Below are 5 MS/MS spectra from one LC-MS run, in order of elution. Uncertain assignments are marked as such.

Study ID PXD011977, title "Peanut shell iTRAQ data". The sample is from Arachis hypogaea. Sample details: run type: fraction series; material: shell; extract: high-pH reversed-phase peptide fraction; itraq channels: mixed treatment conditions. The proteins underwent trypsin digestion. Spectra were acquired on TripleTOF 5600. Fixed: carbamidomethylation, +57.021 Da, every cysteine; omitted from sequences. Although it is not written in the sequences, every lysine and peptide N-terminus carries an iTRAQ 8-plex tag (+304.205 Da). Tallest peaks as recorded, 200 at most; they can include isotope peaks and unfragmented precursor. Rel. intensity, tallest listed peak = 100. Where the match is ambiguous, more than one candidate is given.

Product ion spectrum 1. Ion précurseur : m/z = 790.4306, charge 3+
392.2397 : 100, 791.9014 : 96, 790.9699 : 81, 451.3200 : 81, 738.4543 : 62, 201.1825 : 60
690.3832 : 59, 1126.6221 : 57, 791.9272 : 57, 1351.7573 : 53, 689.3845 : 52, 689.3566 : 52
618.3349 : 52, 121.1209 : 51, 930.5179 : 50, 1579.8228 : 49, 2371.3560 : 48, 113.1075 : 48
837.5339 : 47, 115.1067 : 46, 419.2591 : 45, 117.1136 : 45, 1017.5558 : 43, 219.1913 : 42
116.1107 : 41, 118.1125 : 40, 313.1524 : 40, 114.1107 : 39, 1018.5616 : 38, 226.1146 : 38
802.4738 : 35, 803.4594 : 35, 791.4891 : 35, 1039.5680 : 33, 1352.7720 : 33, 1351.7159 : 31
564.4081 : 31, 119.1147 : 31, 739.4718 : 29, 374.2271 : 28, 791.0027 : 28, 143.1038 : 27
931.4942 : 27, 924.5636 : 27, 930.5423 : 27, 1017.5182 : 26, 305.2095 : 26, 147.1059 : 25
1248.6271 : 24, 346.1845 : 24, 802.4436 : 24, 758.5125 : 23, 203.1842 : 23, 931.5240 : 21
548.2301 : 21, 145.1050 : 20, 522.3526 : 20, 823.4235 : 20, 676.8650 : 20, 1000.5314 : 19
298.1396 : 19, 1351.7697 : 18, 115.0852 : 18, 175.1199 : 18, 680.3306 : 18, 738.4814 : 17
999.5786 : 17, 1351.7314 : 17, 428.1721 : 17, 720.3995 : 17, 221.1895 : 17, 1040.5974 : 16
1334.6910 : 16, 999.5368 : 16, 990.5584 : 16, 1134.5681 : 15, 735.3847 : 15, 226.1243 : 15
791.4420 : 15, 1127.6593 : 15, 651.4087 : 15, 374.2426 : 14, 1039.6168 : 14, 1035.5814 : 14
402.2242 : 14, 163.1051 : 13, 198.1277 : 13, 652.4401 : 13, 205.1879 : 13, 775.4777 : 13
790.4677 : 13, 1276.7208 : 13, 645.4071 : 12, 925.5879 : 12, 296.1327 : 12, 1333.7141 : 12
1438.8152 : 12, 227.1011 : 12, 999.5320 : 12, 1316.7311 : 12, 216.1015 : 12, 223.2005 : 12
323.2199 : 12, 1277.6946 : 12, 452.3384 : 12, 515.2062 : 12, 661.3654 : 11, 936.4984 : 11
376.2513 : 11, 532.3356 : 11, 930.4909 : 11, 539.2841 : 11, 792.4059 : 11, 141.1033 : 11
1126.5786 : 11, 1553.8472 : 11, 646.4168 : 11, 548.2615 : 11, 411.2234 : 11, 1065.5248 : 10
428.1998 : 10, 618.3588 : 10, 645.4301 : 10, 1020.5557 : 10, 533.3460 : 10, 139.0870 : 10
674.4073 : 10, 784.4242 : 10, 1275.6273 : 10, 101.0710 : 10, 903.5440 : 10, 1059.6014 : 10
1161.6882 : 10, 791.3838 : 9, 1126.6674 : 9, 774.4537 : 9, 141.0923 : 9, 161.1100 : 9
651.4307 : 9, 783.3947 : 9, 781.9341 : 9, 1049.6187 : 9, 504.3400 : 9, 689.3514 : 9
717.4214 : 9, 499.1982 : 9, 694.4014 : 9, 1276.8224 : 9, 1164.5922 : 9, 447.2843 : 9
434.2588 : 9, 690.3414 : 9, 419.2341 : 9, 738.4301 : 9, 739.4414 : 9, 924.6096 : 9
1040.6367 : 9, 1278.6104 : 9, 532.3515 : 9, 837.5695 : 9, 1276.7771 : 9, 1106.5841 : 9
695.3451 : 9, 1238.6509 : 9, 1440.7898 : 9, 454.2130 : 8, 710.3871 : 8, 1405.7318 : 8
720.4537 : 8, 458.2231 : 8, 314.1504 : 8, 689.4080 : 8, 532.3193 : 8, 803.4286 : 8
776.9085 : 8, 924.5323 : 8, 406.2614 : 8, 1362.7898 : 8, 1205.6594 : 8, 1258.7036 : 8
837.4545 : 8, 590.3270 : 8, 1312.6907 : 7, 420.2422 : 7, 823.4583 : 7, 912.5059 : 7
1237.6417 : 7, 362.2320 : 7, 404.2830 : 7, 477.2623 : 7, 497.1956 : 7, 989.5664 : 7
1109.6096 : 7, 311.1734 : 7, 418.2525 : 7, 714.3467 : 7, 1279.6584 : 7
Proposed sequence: SPEALQSPQSN[Deamidated]SVSSLK at M+1 (leaning) / SPEALQSPQ[Deamidated]SN[Deamidated]SVSSLK (doubtful)
Assignments under the best match: 451.3200 = y(1) +K, 564.4081 = y(2) +L, 651.4307 = y(3) +S, 738.4543 = y(4) +S, 837.5339 = y(5) +V, 924.5636 = y(6) +S, 1126.6221 = y(8) +SN[Deamidated], 1351.7314 = y(10) +PQ, 392.2397 = b(1) +S, 618.3349 = b(3) +PE, 689.3845 = b(4) +A, 802.4738 = b(5) +L, 930.5179 = b(6) +Q, 1017.5558 = b(7) +S, 720.4537 = y(4)-H2O, 1109.6096 = y(8)-NH3, 1237.6417 = y(9)-NH3, 1333.7141 = y(10)-H2O, 1334.6910 = y(10)-NH3, 931.4942 = y(15)-H2O++, 912.5059 = b(6)-H2O, 999.5368 = b(7)-H2O, 1000.5314 = b(7)-NH3, 1312.6907 = b(10)-NH3, 784.4242 = parent-NH3+++, 298.1396 = int. PEA, 313.1524 = int. QSP, 411.2234 = int. PEAL, 515.2062 = int. PQSN[Deamidated]S, 539.2841 = int. PEALQ, 101.0710 = Q immonium, 305.2095 = intact tag, 113.1075 = reporter, 114.1107 = reporter, 115.1067 = reporter, 116.1107 = reporter, 117.1136 = reporter, 118.1125 = reporter, 119.1147 = reporter, 121.1209 = reporter, 652.4401 = y(3) iso1, 690.3832 = b(4) iso1, 931.5240 = b(6) iso1, 1018.5616 = b(7) iso1, 1238.6509 = y(9)-NH3 iso1

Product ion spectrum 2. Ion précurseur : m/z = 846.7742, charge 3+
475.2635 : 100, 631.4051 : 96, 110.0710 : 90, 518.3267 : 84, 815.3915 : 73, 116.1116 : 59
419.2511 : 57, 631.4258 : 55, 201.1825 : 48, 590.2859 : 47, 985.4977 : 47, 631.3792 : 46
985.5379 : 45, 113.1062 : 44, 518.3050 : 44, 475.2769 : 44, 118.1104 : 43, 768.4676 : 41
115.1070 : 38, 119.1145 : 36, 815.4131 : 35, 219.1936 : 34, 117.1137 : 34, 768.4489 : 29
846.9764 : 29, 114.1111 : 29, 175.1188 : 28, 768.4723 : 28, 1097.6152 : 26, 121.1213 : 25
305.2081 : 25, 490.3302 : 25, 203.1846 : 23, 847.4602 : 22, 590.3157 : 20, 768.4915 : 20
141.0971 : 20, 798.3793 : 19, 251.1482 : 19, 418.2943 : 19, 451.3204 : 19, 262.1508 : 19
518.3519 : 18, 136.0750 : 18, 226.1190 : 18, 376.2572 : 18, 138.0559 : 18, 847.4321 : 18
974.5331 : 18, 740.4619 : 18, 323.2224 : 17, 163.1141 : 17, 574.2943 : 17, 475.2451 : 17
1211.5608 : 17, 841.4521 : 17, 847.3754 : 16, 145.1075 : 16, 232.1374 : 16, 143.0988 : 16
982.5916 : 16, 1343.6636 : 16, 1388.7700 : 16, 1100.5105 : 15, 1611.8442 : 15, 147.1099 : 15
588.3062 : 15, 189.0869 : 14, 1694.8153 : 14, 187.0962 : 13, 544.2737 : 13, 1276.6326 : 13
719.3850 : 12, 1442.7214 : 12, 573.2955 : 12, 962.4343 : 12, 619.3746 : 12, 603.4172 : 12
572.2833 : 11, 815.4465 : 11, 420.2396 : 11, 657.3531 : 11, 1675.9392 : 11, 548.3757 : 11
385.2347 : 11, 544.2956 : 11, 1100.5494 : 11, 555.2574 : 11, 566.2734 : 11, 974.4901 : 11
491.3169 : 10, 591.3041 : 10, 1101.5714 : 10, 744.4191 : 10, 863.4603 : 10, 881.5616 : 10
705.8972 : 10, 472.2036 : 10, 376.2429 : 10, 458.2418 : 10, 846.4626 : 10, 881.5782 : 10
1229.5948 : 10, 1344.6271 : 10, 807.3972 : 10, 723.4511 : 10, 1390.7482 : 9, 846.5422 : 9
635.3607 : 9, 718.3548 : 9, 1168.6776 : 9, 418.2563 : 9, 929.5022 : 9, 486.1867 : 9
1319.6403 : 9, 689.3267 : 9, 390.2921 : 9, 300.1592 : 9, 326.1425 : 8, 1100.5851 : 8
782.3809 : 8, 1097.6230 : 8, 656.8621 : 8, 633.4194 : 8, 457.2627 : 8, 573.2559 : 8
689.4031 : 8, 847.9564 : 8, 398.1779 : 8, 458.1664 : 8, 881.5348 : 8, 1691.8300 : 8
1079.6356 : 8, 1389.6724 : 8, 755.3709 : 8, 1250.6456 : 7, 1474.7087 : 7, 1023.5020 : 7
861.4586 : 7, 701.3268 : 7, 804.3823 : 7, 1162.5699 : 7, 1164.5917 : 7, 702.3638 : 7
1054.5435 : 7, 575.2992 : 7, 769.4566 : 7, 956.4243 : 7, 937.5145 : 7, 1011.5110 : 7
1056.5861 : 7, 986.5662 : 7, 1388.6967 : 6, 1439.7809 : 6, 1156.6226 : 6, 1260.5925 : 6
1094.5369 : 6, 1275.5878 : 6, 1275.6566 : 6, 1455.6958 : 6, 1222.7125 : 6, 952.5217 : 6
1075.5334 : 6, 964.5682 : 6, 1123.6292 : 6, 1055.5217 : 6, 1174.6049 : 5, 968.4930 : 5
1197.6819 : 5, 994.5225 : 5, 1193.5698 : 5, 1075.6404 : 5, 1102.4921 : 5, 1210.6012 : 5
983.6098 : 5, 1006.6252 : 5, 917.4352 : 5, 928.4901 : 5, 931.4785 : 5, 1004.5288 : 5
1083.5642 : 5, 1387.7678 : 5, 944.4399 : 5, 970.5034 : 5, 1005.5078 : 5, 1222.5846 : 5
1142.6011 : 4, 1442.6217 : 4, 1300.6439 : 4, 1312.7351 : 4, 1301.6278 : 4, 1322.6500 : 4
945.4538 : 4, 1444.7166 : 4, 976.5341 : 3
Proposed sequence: NVLHLTNVDQN[Deamidated]GLPQN[Deamidated]GSVGR (confident)
Order not fixed by the main ion series: N7-Q10, G17-V19
Assignments: 175.1188 = y(1) +R, 232.1374 = y(2) +G, 475.2635 = y(5) +GSV, 590.2859 = y(6) +N[Deamidated], 718.3548 = y(7) +Q, 815.3915 = y(8) +P, 928.4901 = y(9) +L, 985.4977 = y(10) +G, 1100.5494 = y(11) +N[Deamidated], 419.2511 = b(1) +N, 518.3267 = b(2) +V, 631.4051 = b(3) +L, 768.4676 = b(4) +H, 881.5616 = b(5) +L, 982.5916 = b(6) +T, 458.2418 = y(5)-NH3, 572.2833 = y(6)-H2O, 573.2559 = y(6)-NH3, 701.3268 = y(7)-NH3, 798.3793 = y(8)-NH3, 968.4930 = y(10)-NH3, 1210.6012 = y(12)-H2O, 1211.5608 = y(12)-NH3, 964.5682 = b(6)-H2O, 490.3302 = a(2), 603.4172 = a(3), 110.0710 = H immonium, 113.1062 = reporter, 114.1111 = reporter, 115.1070 = reporter, 116.1116 = reporter, 117.1137 = reporter, 118.1104 = reporter, 119.1145 = reporter, 121.1213 = reporter

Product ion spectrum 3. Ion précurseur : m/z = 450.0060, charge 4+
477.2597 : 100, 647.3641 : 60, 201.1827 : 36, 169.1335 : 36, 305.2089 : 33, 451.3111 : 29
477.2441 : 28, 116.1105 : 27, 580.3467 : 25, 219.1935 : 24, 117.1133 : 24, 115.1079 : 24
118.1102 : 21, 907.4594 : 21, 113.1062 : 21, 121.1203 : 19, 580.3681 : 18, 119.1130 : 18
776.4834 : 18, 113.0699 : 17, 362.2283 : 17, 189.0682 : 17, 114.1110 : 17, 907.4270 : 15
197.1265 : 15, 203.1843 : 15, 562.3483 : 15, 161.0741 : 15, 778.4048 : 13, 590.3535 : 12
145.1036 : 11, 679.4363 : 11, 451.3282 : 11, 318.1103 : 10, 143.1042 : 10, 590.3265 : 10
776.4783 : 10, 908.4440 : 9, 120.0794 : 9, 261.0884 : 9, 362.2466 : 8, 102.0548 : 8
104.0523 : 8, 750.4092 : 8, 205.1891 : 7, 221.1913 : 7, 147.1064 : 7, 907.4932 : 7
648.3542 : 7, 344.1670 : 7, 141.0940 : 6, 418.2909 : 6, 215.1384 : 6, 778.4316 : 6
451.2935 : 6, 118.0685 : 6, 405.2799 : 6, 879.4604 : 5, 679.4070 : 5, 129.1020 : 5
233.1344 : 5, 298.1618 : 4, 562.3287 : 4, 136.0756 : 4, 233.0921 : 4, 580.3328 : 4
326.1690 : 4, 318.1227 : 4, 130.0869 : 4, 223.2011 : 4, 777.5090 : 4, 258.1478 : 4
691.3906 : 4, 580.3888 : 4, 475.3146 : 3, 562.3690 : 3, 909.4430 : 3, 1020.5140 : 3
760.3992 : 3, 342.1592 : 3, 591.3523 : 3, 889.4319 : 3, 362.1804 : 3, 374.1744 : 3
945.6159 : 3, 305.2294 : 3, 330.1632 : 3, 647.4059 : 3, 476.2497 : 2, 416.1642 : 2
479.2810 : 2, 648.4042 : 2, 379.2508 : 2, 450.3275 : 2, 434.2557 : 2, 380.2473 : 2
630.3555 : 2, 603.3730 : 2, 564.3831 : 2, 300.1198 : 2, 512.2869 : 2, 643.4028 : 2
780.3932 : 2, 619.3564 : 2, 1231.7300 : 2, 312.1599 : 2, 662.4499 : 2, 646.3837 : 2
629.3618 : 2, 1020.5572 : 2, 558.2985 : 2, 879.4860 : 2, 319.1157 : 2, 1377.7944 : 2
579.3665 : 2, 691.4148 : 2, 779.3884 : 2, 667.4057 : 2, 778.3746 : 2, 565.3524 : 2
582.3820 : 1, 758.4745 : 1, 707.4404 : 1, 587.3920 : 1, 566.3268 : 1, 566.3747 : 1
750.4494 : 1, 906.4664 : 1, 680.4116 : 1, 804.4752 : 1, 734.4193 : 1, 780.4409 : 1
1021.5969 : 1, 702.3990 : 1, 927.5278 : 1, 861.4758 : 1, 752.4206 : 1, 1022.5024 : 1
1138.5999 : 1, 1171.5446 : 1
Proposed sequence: GDLGMEIPVEK at M+1 (confident)
Order not fixed by the main ion series: E10-K11
Assignments: 580.3681 = y(2) +EK, 679.4363 = y(3) +V, 776.4834 = y(4) +P, 362.2283 = b(1) +G, 477.2597 = b(2) +D, 590.3535 = b(3) +L, 647.3641 = b(4) +G, 778.4048 = b(5) +M, 907.4594 = b(6) +E, 1020.5140 = b(7) +I, 758.4745 = y(4)-H2O, 566.3268 = y(7)-H2O++, 629.3618 = b(4)-H2O, 760.3992 = b(5)-H2O, 889.4319 = b(6)-H2O, 562.3483 = a(3), 750.4092 = a(5), 879.4604 = a(6), 318.1103 = int. GME, 326.1690 = int. PVE, 374.1744 = int. MEI, 102.0548 = E immonium, 104.0523 = M immonium, 113.1062 = reporter, 114.1110 = reporter, 115.1079 = reporter, 116.1105 = reporter, 117.1133 = reporter, 118.1102 = reporter, 119.1130 = reporter, 121.1203 = reporter, 319.1157 = int. GME iso1, 591.3523 = b(3) iso1

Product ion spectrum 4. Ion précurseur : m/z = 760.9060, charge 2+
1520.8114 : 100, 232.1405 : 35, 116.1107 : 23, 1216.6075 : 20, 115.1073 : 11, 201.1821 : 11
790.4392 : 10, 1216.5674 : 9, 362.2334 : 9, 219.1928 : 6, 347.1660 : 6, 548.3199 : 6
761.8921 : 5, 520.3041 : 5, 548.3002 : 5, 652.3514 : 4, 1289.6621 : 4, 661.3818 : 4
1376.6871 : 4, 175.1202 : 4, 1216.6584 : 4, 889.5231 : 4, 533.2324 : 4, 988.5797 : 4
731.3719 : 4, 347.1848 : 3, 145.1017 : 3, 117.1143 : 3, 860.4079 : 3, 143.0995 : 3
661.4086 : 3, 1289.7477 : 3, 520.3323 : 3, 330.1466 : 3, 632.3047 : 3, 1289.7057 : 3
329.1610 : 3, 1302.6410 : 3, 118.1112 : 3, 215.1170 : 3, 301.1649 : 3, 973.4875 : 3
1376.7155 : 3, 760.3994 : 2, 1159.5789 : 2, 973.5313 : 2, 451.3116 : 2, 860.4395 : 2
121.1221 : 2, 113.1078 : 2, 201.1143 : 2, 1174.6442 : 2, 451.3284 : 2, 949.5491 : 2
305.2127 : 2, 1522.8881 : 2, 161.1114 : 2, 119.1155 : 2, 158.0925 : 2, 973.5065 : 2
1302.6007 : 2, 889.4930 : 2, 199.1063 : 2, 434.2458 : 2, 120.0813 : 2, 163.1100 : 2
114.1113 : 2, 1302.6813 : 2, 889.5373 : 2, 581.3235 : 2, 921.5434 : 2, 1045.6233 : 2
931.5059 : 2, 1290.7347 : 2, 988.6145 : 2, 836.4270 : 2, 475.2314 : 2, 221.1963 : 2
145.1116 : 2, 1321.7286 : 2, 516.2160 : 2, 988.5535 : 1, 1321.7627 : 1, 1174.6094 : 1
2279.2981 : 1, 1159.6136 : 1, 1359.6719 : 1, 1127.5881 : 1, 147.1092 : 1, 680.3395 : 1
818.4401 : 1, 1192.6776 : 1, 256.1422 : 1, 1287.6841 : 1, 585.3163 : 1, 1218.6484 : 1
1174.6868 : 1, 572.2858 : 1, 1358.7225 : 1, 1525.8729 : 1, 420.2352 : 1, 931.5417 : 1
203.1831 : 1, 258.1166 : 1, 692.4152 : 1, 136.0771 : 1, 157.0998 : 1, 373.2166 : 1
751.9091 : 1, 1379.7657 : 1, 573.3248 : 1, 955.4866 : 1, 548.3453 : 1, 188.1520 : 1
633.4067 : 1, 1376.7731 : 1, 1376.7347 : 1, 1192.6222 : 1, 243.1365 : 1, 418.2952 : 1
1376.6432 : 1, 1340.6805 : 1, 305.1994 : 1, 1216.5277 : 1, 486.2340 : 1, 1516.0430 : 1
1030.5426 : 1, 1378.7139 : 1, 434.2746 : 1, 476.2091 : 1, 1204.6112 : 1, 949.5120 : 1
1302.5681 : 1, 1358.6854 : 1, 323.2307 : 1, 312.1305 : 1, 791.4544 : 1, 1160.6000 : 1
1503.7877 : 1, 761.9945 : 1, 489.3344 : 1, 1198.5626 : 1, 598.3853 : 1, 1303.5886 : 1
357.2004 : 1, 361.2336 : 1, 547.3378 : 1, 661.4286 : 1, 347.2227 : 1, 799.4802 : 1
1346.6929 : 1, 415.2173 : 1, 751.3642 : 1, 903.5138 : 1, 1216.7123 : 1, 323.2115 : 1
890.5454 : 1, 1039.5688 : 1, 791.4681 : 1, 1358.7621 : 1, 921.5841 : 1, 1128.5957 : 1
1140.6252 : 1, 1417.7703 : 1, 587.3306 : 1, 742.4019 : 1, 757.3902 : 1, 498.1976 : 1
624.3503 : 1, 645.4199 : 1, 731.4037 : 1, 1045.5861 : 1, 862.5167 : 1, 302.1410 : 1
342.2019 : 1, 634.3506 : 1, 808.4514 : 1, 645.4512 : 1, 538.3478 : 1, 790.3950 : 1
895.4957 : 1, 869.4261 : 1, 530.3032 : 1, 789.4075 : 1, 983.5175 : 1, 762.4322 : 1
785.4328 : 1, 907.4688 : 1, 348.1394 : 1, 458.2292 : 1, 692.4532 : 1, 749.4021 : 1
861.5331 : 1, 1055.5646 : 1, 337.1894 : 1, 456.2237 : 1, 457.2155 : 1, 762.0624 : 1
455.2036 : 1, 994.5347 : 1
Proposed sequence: GWIEVVGEN[Deamidated]GR (confident)
Order not fixed by the main ion series: none
Assignments: 175.1202 = y(1) +R, 232.1405 = y(2) +G, 347.1660 = y(3) +N[Deamidated], 476.2091 = y(4) +E, 533.2324 = y(5) +G, 632.3047 = y(6) +V, 731.3719 = y(7) +V, 860.4079 = y(8) +E, 973.4875 = y(9) +I, 1159.5789 = y(10) +W, 362.2334 = b(1) +G, 548.3199 = b(2) +W, 661.4086 = b(3) +I, 790.4392 = b(4) +E, 889.5231 = b(5) +V, 988.5797 = b(6) +V, 1045.5861 = b(7) +G, 1174.6442 = b(8) +E, 1289.6621 = b(9) +N[Deamidated], 1346.6929 = b(10) +G, 158.0925 = y(1)-NH3, 215.1170 = y(2)-NH3, 330.1466 = y(3)-NH3, 516.2160 = y(5)-NH3, 258.1166 = y(5)-H2O++, 955.4866 = y(9)-H2O, 530.3032 = b(2)-H2O, 633.4067 = a(3), 751.9091 = parent-H2O++, 1520.8114 = parent, 342.2019 = int. IEV, 305.2127 = intact tag, 113.1078 = reporter, 114.1113 = reporter, 115.1073 = reporter, 116.1107 = reporter, 117.1143 = reporter, 118.1112 = reporter, 119.1155 = reporter, 121.1221 = reporter

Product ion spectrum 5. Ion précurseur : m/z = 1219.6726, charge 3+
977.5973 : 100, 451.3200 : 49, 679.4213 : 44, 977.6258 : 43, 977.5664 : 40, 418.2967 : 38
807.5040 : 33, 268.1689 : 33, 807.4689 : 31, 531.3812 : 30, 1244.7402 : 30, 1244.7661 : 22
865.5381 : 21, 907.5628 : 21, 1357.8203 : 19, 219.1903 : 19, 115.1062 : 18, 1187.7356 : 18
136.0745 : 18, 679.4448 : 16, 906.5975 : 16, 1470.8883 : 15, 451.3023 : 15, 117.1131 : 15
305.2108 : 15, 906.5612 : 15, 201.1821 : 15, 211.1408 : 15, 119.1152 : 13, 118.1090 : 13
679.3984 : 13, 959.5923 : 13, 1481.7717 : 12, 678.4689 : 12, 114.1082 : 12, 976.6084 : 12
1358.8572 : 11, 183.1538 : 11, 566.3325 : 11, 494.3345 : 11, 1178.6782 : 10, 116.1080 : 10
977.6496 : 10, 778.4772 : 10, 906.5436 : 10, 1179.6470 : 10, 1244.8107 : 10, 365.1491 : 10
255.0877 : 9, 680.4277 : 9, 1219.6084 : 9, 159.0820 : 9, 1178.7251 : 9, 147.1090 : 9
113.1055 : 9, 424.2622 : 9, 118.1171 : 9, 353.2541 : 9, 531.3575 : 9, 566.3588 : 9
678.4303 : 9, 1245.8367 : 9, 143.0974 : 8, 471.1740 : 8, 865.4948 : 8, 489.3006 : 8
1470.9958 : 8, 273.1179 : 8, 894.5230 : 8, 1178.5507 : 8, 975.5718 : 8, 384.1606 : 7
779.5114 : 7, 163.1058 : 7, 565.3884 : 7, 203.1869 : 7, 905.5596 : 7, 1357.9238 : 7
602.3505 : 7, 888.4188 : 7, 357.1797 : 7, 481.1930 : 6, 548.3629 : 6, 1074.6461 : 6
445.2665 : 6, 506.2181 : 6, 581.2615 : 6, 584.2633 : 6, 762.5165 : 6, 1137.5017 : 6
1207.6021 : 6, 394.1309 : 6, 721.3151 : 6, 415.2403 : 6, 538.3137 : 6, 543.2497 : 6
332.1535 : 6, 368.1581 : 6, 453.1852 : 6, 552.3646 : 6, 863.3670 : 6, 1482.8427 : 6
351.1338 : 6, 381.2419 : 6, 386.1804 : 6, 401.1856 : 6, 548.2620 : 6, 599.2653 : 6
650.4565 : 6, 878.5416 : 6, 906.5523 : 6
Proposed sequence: LLFEVAPLGLLIENAGGYSTDGQQSVLDK at M+1 (fairly confident) / LLFEVAPLGLLIEN[Deamidated]AGGYSTDGQQSVLDK (doubtful)
Order not fixed by the main ion series: F3-E4, L11-Y18, S19-D21, G22-Q24, S25-V26, L27-D28
Assignments under the best match: 451.3200 = y(1) +K, 679.4213 = y(3) +LD, 865.5381 = y(5) +SV, 1178.6782 = y(8) +GQQ, 1481.7717 = y(11) +STD, 418.2967 = b(1) +L, 531.3812 = b(2) +L, 807.5040 = b(4) +FE, 906.5612 = b(5) +V, 977.5973 = b(6) +A, 1074.6461 = b(7) +P, 1187.7356 = b(8) +L, 1244.7661 = b(9) +G, 1357.8203 = b(10) +L, 381.2419 = y(4)-NH3++, 424.2622 = y(5)-H2O++, 975.5718 = y(6)-H2O, 959.5923 = b(6)-H2O, 650.4565 = a(3), 357.1797 = int. IEN, 365.1491 = int. GGYS, 494.3345 = int. PLGLL, 136.0745 = Y immonium, 305.2108 = intact tag, 113.1055 = reporter, 114.1082 = reporter, 115.1062 = reporter, 116.1080 = reporter, 117.1131 = reporter, 118.1090 = reporter, 118.1171 = reporter, 119.1152 = reporter, 680.4277 = y(3) iso1, 907.5628 = b(5) iso1